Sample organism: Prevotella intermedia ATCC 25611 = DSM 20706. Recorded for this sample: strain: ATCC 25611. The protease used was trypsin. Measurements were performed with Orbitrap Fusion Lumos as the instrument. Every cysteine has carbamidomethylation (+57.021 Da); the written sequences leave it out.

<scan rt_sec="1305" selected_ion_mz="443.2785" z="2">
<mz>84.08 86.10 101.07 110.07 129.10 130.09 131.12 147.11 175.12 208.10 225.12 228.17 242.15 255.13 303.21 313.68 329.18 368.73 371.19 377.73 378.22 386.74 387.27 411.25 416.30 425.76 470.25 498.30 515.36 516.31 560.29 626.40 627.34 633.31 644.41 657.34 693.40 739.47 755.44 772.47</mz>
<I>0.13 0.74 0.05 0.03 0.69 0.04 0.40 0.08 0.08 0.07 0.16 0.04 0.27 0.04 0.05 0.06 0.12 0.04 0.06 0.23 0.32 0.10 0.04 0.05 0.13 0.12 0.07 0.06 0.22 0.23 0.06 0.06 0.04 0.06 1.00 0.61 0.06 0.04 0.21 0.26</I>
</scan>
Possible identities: {"LQEVLRK": "almost certain, 99%"}
Elemental formula: C39H72N12O11
Calculated mass: 884.5444 Da
Precursor mass error: -2.1 ppm
Bonds covered: 6 of 6
From protein: Threonine--tRNA ligase (thrS, A0A0S3UHV0)
Protein positions: 279-285
Neutral mass: 884.542 Da
Assigned peaks: 147.11 -> y1 +K, 303.21 -> y2 +R, 416.30 -> y3 +L, 515.36 -> y4 +V, 644.41 -> y5 +E, 772.47 -> y6 +Q, 386.74 -> y6++, 242.15 -> b2 +LQ, 371.19 -> b3 +E, 129.10 -> y1-H2O, 130.09 -> y1-NH3, 626.40 -> y5-H2O, 755.44 -> y6-NH3, 377.73 -> y6-H2O++, 378.22 -> y6-NH3++, 225.12 -> b2-NH3, 498.30 -> EVLR internal, 84.08 -> imm(K-NH3), 86.10 -> imm(L/I), 101.07 -> imm(Q)